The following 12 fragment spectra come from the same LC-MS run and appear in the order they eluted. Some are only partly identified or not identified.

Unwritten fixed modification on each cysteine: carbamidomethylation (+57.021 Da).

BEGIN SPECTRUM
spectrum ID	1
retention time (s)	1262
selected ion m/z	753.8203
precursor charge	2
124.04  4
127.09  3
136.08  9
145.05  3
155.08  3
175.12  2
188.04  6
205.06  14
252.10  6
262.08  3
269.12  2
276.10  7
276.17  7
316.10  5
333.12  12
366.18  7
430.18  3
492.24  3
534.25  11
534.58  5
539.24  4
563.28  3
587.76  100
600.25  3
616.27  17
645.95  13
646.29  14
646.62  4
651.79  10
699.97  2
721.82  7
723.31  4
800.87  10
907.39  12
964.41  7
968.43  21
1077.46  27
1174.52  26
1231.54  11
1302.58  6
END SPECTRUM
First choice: GM[Oxidation]AGPP[Oxidation]GP[Oxidation]ACASETR - likely, 75%
Measured neutral mass: 1505.626 Da
Explained peaks:
127.09 internal-GP-CO
155.08 internal-GP
175.12 y1
205.06 b2
269.12 b4-CH4SO
276.10 b3
276.17 y2
333.12 b4
366.18 b5-CH4SO
430.18 b5
492.24 y4
539.24 y10 2+
563.28 y5
587.76 y11 2+
600.25 b7
616.27 y12 2+
651.79 y13 2+
721.82 p-CH4SO 2+
723.31 y6
907.39 y8
964.41 y9
1077.46 y10
1174.52 y11
1231.54 y12
1302.58 y13

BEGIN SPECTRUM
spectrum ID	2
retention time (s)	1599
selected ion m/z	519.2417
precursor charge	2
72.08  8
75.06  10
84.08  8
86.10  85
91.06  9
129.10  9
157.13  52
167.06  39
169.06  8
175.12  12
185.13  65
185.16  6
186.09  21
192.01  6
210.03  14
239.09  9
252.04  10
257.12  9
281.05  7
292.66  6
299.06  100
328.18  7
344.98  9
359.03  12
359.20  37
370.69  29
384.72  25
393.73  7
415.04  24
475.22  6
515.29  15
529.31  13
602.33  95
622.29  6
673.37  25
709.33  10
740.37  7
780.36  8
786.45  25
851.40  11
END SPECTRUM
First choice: GQAASFGEGGR isolated at M+1 - likely, 80%
Measured neutral mass: 1036.469 Da (M+1 peak)
Explained peaks:
169.06 b2-NH3
175.12 y1
186.09 b2
257.12 b3
475.22 y5
622.29 y6
709.33 y7
780.36 y8
851.40 y9

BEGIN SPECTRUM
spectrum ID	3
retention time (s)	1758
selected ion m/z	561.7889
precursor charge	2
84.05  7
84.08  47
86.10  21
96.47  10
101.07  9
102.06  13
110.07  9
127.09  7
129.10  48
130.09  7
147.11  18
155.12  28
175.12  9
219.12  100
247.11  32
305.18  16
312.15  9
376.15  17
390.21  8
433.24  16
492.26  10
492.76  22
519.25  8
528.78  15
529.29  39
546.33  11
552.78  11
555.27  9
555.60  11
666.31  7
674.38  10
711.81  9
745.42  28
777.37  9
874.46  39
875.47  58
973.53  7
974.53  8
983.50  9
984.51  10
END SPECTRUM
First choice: M[Oxidation]VEAQIQSAK isolated at M+2 - near certain, 99%
PTMs: oxidation on M1
Elemental formula: C46H81N13O17S
Cleavages seen: 8 of 9
Measured neutral mass: 1121.563 Da (M+2 peak)
Stretches of unproven order: S8-A9
Explained peaks:
84.05 immonium E-H2O
84.08 immonium K-NH3
86.10 immonium L/I
101.07 immonium Q
102.06 immonium E
129.10 y1-H2O
130.09 y1-NH3
147.11 y1
219.12 a2
247.11 b2
305.18 y3
312.15 b3-CH4SO
376.15 b3
433.24 y4
528.78 p-CH4SO 2+
529.29 p-CH4SO 2+ iso1
546.33 y5
674.38 y6
745.42 y7
874.46 y8
875.47 y8 iso1
973.53 y9
974.53 y9 iso1

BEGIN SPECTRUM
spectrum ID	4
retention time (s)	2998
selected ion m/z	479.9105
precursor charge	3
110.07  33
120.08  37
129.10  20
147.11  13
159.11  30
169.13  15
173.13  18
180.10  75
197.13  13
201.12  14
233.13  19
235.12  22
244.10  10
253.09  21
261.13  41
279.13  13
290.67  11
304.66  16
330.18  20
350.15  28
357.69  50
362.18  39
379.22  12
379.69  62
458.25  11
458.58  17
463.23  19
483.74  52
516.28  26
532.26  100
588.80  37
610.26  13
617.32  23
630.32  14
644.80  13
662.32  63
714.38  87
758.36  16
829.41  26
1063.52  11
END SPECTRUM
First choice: IM[Oxidation]LPHDPTGASGPK isolated at M+1 - very likely, 90%
PTMs: oxidation on M2
Elemental formula: C62H101N17O20S
Cleavages seen: 9 of 13
Measured neutral mass: 1436.710 Da (M+1 peak)
Stretches of unproven order: G9-P13
Explained peaks:
110.07 immonium H
129.10 y1-H2O
147.11 y1
197.13 b2-CH4SO
233.13 a2
235.12 internal-PH
253.09 internal-HD
261.13 b2
304.66 b5 2+
350.15 internal-PHD
357.69 y8 2+
362.18 b6 2+
458.25 p-CH4SO 3+
458.58 p-CH4SO 3+ iso1
463.23 internal-LPHD
483.74 y10 2+
516.28 y6
532.26 y11 2+
588.80 y12 2+
617.32 y7
630.32 y13-CH4SO 2+
662.32 y13 2+
714.38 y8
829.41 y9
1063.52 y11

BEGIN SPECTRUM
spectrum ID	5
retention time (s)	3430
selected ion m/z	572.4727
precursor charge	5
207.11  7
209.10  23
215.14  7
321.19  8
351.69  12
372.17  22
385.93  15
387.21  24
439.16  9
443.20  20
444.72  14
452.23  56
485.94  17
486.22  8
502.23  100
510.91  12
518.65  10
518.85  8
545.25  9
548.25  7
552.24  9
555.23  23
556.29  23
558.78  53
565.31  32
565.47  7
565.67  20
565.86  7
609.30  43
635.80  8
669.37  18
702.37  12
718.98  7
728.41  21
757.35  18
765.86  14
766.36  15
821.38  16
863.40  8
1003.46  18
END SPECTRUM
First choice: YAHAILPDHHDAN[Deamidated]GQTIDDAHIGYGR - very likely, 90%
PTMs: deamidation on N13
Elemental formula: C124H180N38O41
Cleavages seen: 15 of 25
Measured neutral mass: 2857.327 Da
Stretches of unproven order: Y1-H3, P7-D11, A12-N13, G23-R26
Explained peaks:
207.11 a2
209.10 internal-AH
215.14 internal-TI
351.69 y6 2+
372.17 b3
387.21 y7 2+
439.16 internal-HDAN[Deamidated]
443.20 b4
444.72 y8 2+
452.23 y4
486.22 b13 3+
502.23 y9 2+
556.29 b5
558.78 y10 2+
565.31 y5
609.30 y11 2+
635.80 b11 2+
669.37 b6
702.37 y6
757.35 b14 2+
821.38 b15 2+
1003.46 y9

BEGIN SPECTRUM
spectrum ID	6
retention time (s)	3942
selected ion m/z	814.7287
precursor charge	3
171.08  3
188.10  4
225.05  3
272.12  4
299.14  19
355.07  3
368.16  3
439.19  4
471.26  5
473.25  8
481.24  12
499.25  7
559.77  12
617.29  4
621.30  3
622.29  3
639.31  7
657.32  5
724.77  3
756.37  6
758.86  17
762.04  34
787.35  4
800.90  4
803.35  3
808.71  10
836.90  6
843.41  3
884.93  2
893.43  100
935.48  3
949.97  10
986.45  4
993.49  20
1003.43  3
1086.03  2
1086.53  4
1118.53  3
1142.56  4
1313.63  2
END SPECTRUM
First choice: GTP[Oxidation]GQSIP[Oxidation]GVP[Oxidation]GLDGRP[Oxidation]GFDGAP[Oxidation]GR - toss-up, 40%
Measured neutral mass: 2441.164 Da
Explained peaks:
171.08 internal-P[Oxidation]G
272.12 b3
299.14 internal-P[Oxidation]GQ
439.19 b5-H2O
473.25 y5
499.25 internal-P[Oxidation]GQSI
559.77 y11 2+
617.29 y12 2+
639.31 b7-H2O
657.32 b7
758.86 y15 2+
762.04 y23 3+
836.90 y17 2+
884.93 y18-NH3 2+
893.43 y18 2+
949.97 y19 2+
993.49 y20 2+
1086.03 y22 2+
1086.53 y22 2+ iso1
1118.53 y11
1142.56 y23 2+

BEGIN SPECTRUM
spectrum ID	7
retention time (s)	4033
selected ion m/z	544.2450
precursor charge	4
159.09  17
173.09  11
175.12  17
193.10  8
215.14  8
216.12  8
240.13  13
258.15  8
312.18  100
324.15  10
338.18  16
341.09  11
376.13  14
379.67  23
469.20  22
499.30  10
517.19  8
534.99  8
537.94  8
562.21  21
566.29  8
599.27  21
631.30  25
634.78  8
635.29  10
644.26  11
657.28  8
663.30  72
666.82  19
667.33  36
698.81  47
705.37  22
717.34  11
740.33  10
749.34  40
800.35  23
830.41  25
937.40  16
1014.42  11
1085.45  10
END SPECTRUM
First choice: QSCWLTAGALM[Oxidation]HGVCGDHR isolated at M+2 - near certain, 99%
PTMs: oxidation on M11
Elemental formula: C89H138N30O28S3
Cleavages seen: 12 of 18
Measured neutral mass: 2172.951 Da (M+2 peak)
Stretches of unproven order: Q1-C3, L10-M11, G13-V14, C15-D17
Explained peaks:
159.09 immonium W
173.09 internal-TA
175.12 y1
215.14 internal-LT
312.18 y2
376.13 b3
469.20 y8 2+
562.21 b4
599.27 y10 2+
631.30 y12-CH4SO 2+
634.78 y11 2+
635.29 y11 2+ iso1
644.26 y5
657.28 b5-H2O
663.30 y12 2+
666.82 y13-CH4SO 2+
698.81 y13 2+
717.34 y14-CH4SO 2+
740.33 y14-H2O 2+
749.34 y14 2+
800.35 y7
937.40 y8

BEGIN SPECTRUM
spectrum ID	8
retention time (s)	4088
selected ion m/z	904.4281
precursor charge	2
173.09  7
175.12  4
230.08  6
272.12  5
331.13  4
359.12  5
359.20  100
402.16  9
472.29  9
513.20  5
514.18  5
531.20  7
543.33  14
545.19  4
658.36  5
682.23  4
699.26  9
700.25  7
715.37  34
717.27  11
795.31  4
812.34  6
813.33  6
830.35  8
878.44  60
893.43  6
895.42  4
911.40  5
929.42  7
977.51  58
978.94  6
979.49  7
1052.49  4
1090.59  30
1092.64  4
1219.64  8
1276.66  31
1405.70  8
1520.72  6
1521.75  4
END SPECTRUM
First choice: ATNDEGEIVYGDAIPSR isolated at M+1 - near certain, 99%
PTMs: none
Elemental formula: C76H119N21O30
Cleavages seen: 13 of 16
Measured neutral mass: 1806.842 Da (M+1 peak)
Stretches of unproven order: A1-T2, G11-D12, P15-S16
Explained peaks:
173.09 b2
175.12 y1
230.08 internal-ND
331.13 internal-TND
359.12 internal-NDE
359.20 y3
402.16 b4
472.29 y4
513.20 b5-H2O
514.18 b5-NH3
531.20 b5
543.33 y5
699.26 b7-H2O
700.25 b7-NH3
715.37 y7
717.27 b7
812.34 b8-H2O
813.33 b8-NH3
830.35 b8
878.44 y8
895.42 p-NH3 2+
929.42 b9
977.51 y9
1090.59 y10
1219.64 y11
1276.66 y12
1405.70 y13
1520.72 y14

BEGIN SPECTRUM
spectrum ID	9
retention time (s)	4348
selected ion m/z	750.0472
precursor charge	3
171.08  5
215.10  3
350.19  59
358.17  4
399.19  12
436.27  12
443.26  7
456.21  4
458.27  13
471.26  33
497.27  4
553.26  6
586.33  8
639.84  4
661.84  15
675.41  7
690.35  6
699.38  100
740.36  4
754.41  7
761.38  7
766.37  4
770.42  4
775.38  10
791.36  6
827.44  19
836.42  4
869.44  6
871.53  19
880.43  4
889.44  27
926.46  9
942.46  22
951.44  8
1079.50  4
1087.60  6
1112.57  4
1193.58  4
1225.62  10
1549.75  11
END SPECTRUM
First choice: GDKGLP[Oxidation]GLDGPP[Oxidation]GLDGAP[Oxidation]GAP[Oxidation]GLR - likely, 70%
Measured neutral mass: 2247.120 Da
Explained peaks:
171.08 b4-NH3 2+
350.19 y7 2+
358.17 b4
399.19 internal-P[Oxidation]GLD
443.26 a5
456.21 internal-P[Oxidation]GLDG
458.27 y4
471.26 b5
553.26 internal-P[Oxidation]GLDGP
586.33 y6
661.84 y14 2+
690.35 y15 2+
699.38 y7
754.41 b8
766.37 b17-H2O 2+
770.42 y8
775.38 b17 2+
827.44 y9
869.44 b9
880.43 y19-H2O 2+
889.44 y19 2+
926.46 b10
942.46 y10
1112.57 y12
1193.58 b13
1225.62 y13
1549.75 b17

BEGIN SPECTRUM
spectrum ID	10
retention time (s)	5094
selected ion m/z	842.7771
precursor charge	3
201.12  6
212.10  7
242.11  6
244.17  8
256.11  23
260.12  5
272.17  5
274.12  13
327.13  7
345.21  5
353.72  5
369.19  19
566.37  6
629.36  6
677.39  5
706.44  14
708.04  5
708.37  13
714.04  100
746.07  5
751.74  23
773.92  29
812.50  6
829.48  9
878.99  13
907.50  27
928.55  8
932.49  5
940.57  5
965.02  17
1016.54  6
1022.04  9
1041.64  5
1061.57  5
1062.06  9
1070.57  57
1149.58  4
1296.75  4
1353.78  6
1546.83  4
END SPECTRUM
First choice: WSLPNN[Deamidated]GPLPSGVHEQGGILSIPR - very likely, 90%
PTMs: deamidation on N6
Elemental formula: C113H176N32O34
Cleavages seen: 10 of 23
Measured neutral mass: 2525.309 Da
Stretches of unproven order: W1-S2, P8-L9, P10-E15, G17-I22, P23-R24
Explained peaks:
201.12 internal-SL
212.10 internal-PN
242.11 internal-PSG
256.11 b2-H2O
272.17 y2
274.12 b2
327.13 internal-PNN[Deamidated]
369.19 b3-H2O
714.04 y21 3+
751.74 y22 3+
773.92 y15 2+
812.50 y8
878.99 y17 2+
907.50 y18 2+
940.57 y9
965.02 y19 2+
1022.04 y20 2+
1061.57 y21-H2O 2+
1062.06 y21-NH3 2+
1070.57 y21 2+
1546.83 y15

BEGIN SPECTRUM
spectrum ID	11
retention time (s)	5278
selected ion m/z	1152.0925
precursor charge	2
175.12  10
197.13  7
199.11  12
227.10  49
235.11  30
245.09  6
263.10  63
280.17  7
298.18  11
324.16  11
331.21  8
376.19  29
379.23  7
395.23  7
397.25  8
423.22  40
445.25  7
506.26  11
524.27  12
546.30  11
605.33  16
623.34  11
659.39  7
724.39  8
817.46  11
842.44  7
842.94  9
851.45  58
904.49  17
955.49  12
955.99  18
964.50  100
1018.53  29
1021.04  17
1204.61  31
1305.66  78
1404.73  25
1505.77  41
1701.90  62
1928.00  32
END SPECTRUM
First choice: [Acetyl]-GYLPEPVTVTWNSGTLTNGVR - likely, 75%
Measured neutral mass: 2302.170 Da
Explained peaks:
175.12 y1
197.13 internal-PV
199.11 internal-PE-CO
227.10 internal-PE
235.11 a2
245.09 b2-H2O
263.10 b2
280.17 internal-PVT-H2O
298.18 internal-PVT
324.16 internal-PEP
331.21 y3
376.19 b3
397.25 internal-PVTV
423.22 internal-PEPV
445.25 y4
524.27 internal-PEPVT
546.30 y5
623.34 internal-PEPVTV
659.39 y6
817.46 y8
842.44 y16-H2O 2+
842.94 y16-NH3 2+
851.45 y16 2+
904.49 y9
955.49 y18-H2O 2+
955.99 y18-NH3 2+
964.50 y18 2+
1018.53 y10
1021.04 y19 2+
1204.61 y11
1305.66 y12
1404.73 y13
1505.77 y14
1701.90 y16
1928.00 y18

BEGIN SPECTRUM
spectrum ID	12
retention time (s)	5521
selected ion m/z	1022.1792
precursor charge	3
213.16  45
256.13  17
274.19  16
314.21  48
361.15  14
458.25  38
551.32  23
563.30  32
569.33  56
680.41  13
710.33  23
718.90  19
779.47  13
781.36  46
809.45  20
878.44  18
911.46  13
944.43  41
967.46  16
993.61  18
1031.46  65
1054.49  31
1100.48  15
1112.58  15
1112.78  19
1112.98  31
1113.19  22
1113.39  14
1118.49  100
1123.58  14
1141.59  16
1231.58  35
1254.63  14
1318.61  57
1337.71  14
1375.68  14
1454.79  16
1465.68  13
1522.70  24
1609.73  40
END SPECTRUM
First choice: LVTPTPGLTLTCTVSGFSLSSYDM[Oxidation]GWVR isolated at M+3 - toss-up, 40%
Measured neutral mass: 3063.516 Da (M+3 peak)
Explained peaks:
213.16 b2
274.19 y2
314.21 b3
779.47 b8
1337.71 b13-H2O
1454.79 b14

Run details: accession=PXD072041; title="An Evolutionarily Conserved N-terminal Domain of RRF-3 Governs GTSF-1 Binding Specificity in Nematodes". The study's record names Caenorhabditis briggsae and Pristionchus pacificus. The sample: material: whole animals (gravid adults); genotype: wild type; treatment: IgG control (rabbit IgG); time: adult; extract: immunoprecipitation. The sample was digested using trypsin. Acquisition: HCD on Q Exactive Plus.